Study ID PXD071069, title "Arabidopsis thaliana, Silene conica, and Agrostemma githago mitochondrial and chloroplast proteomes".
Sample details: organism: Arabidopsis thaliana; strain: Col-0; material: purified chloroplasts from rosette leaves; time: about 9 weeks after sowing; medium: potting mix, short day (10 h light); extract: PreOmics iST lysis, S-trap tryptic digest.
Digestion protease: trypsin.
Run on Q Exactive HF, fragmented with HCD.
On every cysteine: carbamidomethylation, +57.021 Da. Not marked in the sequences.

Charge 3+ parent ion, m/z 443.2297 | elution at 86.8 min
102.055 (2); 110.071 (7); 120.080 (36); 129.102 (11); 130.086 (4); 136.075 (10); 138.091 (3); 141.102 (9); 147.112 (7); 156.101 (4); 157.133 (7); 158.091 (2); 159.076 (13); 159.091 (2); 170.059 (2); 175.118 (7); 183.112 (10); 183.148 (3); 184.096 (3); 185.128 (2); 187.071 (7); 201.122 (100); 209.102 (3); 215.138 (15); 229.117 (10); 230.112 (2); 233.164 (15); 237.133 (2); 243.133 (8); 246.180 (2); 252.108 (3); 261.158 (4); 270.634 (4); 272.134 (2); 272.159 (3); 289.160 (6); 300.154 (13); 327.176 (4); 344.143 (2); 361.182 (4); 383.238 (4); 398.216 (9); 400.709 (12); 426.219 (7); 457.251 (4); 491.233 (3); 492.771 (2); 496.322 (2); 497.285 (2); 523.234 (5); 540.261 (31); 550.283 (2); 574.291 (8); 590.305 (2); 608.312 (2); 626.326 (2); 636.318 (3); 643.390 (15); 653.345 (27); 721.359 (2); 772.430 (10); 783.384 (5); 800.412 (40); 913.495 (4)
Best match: DLDAIFINHNR, 0.99
Calculated monoisotopic mass: 1326.6680 Da; Intensity explained: 70%; Cleavages seen: 9 of 10; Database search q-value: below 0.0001; Precursor neutral mass: 1326.667 Da; Order taken from the database: D1-L2
Peak identities: {"immonium H": 110.071, "immonium F": 120.080, "AI-CO internal": 157.133, "y1-NH3": 158.091, "DA-CO internal": 159.076, "y1": 175.118, "AI internal": 185.128, "DA internal": 187.071, "a2": 201.122, "b2": 229.117, "IF-CO internal": 233.164, "NH internal": 252.108, "IF internal": 261.158, "y4(2+)": 270.634, "y2-NH3": 272.134, "y2": 289.160, "LDA internal": 300.154, "y5(2+)": 327.176, "b3": 344.143, "y6(2+)": 400.709, "y3": 426.219, "y7(2+)": 457.251, "y8(2+)": 492.771, "y4-NH3": 523.234, "y4": 540.261, "y9(2+)": 550.283, "y5-NH3": 636.318, "y5": 653.345, "y6-NH3": 783.384, "y6": 800.412, "y7": 913.495}